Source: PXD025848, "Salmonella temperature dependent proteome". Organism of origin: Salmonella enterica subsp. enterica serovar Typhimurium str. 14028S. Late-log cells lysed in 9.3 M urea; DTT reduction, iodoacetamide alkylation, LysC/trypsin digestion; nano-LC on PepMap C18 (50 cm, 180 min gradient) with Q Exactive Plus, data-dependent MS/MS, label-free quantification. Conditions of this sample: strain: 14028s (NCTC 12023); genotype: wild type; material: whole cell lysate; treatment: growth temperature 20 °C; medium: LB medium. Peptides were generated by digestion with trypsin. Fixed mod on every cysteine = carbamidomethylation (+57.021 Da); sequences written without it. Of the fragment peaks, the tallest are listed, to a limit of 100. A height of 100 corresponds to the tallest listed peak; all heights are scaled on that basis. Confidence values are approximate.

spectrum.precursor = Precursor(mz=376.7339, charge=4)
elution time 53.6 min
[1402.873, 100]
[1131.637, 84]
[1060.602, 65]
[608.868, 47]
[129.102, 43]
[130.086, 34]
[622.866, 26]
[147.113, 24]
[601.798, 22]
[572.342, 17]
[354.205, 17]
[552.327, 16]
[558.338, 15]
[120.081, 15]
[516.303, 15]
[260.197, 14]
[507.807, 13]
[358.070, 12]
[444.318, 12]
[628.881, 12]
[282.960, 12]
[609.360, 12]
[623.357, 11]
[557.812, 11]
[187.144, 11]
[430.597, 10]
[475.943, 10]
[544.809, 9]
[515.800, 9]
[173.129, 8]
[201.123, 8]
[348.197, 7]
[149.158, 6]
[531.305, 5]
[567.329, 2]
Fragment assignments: 147.11 (y(1) +K) | 260.20 (y(2) +L) | 187.14 (y(3)++ +L) | 444.32 (y(4) +A) | 430.60 (y(11)+++) | 1402.87 (y(12) +L) | 1060.60 (b(9)) | 354.21 (b(9)+++) | 1131.64 (b(10) +A) | 622.87 (b(11)++ +L) | 129.10 (y(1)-H2O) | 130.09 (y(1)-NH3) | 558.34 (y(10)-H2O++) | 557.81 (b(10)-NH3++)
Putative peptide: TLRPLRHGEALLK (confidence 0.99)
Modified residues: none; Precursor error: +1.3 ppm; Matched intensity: 63%; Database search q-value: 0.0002; Order taken from the database: R3-E9